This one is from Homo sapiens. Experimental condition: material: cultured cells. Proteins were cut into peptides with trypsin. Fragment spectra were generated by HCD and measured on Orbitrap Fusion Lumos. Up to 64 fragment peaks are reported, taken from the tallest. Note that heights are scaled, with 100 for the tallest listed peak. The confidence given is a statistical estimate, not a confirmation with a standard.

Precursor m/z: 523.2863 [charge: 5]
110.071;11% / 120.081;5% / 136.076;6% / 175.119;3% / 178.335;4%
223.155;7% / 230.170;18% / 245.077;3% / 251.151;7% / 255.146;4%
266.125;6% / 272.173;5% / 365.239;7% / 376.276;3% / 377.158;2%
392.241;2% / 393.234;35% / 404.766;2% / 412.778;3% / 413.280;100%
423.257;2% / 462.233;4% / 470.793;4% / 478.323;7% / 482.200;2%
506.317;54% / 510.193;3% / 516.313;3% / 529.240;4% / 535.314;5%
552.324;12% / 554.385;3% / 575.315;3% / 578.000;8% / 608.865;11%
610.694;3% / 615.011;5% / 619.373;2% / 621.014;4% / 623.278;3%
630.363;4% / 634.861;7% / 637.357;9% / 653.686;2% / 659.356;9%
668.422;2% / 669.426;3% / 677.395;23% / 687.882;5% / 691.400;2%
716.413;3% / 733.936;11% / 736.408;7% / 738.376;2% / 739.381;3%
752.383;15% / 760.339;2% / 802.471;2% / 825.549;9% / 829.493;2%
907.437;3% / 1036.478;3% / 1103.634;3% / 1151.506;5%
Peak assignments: 175.119 [y1], 272.173 [y2], 825.549 [y5], 413.280 [y5²⁺], 470.793 [y6²⁺], 1103.634 [y7], 552.324 [y7²⁺], 608.865 [y8²⁺], 677.395 [y9²⁺], 733.936 [y10²⁺], 802.471 [y11²⁺], 535.314 [y11³⁺], 578.000 [y13³⁺], 621.014 [y14³⁺], 659.356 [y15³⁺], 393.234 [b1], 506.317 [b2], 637.357 [b3], 752.383 [b4], 255.146 [y2-NH3], 404.766 [y5-NH3²⁺], 365.239 [a1], 478.323 [a2], 223.155 [int HL-CO], 245.077 [int DE], 251.151 [int HL], 266.125 [int GAH], 529.240 [int HIYD], 554.385 [int PK(tmt)V], 110.071 [H immonium], 136.076 [Y immonium], 230.170 [whole tag]
Peptide candidates:
1. (tmt)-YLMDEGAHLHIYDPK(tmt)VPR - confident, 99%
PTMs: a TMT 6/10/11-plex tag on the N-terminus and a TMT 6/10/11-plex tag on K15
Elemental formula: C114[13C]8H188N28[15N]2O31S
Theoretical neutral mass: 2611.3987 Da
Mass error: -1.4 ppm
Intensity explained: 80%
Species: Homo sapiens
Precursor neutral mass: 2611.395 Da
Probable co-eluting peptide: (tmt)-GLGTGTLYIAESR, 3+, precursor 522.96. Ions: 462.233 [y4], 575.315 [y5], 716.413 [b6], 738.376 [y6], 829.493 [b7]